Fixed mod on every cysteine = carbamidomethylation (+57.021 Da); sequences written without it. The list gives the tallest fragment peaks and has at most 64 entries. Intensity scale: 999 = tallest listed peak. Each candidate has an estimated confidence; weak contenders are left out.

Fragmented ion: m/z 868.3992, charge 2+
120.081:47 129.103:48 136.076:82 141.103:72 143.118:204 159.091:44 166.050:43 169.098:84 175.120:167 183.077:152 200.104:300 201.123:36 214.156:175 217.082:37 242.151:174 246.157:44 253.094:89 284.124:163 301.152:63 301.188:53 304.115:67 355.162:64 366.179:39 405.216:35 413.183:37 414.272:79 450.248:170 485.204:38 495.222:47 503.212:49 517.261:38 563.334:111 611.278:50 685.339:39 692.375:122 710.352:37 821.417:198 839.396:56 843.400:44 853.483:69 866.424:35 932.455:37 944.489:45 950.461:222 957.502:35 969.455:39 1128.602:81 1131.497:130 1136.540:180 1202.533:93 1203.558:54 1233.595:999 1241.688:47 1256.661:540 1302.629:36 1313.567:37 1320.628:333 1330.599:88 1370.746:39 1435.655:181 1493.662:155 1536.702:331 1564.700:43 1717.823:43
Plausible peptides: {"AQTDSPWEEEIGFAR": "high"}
PTMs: none
Elemental formula: C76H110N20O27
Calculated mass: 1734.7849 Da
Bond coverage: 12 of 14
Organism: Streptomyces rimosus
Neutral mass: 1734.784 Da
Order taken from the database: A1-Q2, G12-F13
Identified fragments:
120.08,Imm-F
159.09,Imm-W
175.12,y(1)
183.08,b(2)-NH3
200.10,b(2)
217.08,int. TD
246.16,y(2)
284.12,b(3)-NH3
301.15,b(3)
304.12,int. TDS
413.18,int. PWE
450.25,y(4)
485.20,b(5)-H2O
503.21,b(5)
563.33,y(5)
692.38,y(6)
821.42,y(7)
932.46,y(8)-H2O
950.46,y(8)
1136.54,y(9)
1233.60,y(10)
1320.63,y(11)
1435.66,y(12)
1536.70,y(13)

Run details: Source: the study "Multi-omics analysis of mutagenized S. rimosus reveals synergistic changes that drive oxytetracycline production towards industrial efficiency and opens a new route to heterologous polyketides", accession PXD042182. Taxonomy: Streptomyces rimosus subsp. rimosus. Sample conditions: material: cells. The peptides result from digestion with trypsin. Measured on Q Exactive HF. Processing: isotope clusters collapsed and converted to charge 1; other peaks left as measured.